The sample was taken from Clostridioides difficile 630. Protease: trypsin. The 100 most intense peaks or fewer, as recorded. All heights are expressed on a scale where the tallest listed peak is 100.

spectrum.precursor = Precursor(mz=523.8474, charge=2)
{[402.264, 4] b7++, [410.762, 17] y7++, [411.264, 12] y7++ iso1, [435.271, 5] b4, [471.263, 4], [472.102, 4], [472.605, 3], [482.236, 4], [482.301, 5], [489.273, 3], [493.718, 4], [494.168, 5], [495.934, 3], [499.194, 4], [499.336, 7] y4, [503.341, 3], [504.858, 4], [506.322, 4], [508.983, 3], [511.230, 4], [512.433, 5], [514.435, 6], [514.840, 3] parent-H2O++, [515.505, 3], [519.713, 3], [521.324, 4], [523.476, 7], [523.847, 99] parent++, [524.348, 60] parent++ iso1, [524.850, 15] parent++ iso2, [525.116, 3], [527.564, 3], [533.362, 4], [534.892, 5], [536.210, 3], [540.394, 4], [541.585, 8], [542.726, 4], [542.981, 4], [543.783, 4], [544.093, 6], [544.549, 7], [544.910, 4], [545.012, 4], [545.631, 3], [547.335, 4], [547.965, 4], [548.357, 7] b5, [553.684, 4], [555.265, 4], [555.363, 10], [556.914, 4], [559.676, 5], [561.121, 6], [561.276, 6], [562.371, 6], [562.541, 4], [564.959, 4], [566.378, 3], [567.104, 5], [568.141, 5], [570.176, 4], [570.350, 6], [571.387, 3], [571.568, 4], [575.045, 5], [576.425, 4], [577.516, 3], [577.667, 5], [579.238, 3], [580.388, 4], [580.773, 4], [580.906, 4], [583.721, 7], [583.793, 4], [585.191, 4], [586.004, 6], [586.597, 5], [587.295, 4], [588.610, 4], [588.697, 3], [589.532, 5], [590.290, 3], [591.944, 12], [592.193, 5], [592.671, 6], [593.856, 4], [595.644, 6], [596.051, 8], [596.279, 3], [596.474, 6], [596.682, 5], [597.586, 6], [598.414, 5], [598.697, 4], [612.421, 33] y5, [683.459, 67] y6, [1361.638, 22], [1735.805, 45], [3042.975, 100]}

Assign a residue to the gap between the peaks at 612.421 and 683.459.
The distance between the peaks is 71.038, which fits the residue mass of alanine (A), 71.037.

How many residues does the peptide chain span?
Residue count: 9.

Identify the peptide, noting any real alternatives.
LIHALVRPK
Chance of being right: 99%

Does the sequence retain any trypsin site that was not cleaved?
The peptide contains none.